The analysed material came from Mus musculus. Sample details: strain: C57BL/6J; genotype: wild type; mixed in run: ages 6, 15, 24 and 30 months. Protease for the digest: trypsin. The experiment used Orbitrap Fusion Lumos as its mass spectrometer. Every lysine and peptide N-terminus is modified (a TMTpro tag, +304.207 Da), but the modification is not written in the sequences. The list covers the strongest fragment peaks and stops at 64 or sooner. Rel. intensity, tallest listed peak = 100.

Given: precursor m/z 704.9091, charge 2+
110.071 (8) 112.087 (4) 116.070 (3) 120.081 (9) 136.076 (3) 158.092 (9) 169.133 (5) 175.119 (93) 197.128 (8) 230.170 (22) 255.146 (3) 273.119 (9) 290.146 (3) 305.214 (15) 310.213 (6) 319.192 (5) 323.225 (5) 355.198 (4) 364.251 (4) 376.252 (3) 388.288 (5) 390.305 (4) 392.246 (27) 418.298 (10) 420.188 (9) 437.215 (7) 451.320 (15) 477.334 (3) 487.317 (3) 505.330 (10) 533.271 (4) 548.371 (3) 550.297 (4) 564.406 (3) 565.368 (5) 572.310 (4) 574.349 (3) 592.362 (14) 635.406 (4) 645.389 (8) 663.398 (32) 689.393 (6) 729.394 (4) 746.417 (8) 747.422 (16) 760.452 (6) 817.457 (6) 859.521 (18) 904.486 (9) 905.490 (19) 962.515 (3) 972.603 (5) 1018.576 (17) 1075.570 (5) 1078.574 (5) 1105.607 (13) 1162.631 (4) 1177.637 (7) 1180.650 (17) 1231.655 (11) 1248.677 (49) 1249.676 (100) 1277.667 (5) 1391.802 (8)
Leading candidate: SISAPVIFDR
How sure: 99%
Modifications: only the fixed ones
Elemental formula: C58[13C]7H106N14[15N]2O18
Calculated mass: 1407.8047 Da
Precursor mass error: -0.7 ppm
Matched intensity: 48%
Bond coverage: 9 of 9
Precursor neutral mass: 1407.804 Da
Residues whose order the peaks leave open: none
What each peak is: 175.119 y1, 290.146 y2, 437.215 y3, 550.297 y4, 746.417 y6, 817.457 y7, 904.486 y8, 392.246 b1, 505.330 b2, 592.362 b3, 663.398 b4, 760.452 b5, 859.521 b6, 972.603 b7, 158.092 y1-NH3, 273.119 y2-NH3, 420.188 y3-NH3, 533.271 y4-NH3, 729.394 y6-NH3, 487.317 b2-H2O, 574.349 b3-H2O, 645.389 b4-H2O, 364.251 a1, 477.334 a2, 635.406 a4, 169.133 PV-CO internal, 197.128 PV internal, 310.213 PVI internal, 355.198 SAPV internal, 572.310 PVIFD internal, 112.087 immonium R-NH3, 120.081 immonium F, 305.214 tag ion